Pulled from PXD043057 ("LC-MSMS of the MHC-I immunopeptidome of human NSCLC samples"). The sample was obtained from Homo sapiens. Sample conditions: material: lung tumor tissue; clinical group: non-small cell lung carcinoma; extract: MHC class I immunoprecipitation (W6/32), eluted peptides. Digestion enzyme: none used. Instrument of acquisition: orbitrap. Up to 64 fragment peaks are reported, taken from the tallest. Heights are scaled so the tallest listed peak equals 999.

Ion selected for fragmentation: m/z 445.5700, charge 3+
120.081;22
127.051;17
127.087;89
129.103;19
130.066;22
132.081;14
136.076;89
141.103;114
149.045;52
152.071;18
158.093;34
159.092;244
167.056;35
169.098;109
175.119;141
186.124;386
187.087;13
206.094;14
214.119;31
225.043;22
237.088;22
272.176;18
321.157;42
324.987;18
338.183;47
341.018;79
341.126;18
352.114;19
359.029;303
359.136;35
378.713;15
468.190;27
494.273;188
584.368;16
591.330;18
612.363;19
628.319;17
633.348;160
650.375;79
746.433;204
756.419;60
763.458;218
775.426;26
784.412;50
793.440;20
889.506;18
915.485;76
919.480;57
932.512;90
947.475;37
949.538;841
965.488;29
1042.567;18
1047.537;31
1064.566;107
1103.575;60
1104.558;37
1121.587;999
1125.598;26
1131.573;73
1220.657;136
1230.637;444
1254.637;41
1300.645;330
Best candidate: NVGDWLRGVYR
Posterior probability: 99%
Elemental formula: C60H91N19O16
Theoretical neutral mass: 1333.6891 Da
Share of listed intensity explained: 63%
Cleavages seen: 9 of 10
Stretches of unproven order: G8-V9
Explained peaks: 136.076 is Y immonium, 158.093 is y1-NH3+, 159.092 is W immonium, 175.119 is y1+, 186.124 is a2+, 214.119 is b2+, 321.157 is y2-NH3+, 338.183 is y2+, 359.136 is internal GDW, 494.273 is y4+, 633.348 is y5-NH3+, 650.375 is y5+, 746.433 is y6-NH3+, 763.458 is y6+, 932.512 is y7-NH3+, 949.538 is y7+, 1047.537 is y8-NH3+, 1064.566 is y8+, 1103.575 is y9-H2O+, 1104.558 is y9-NH3+, 1121.587 is y9+, 1220.657 is y10+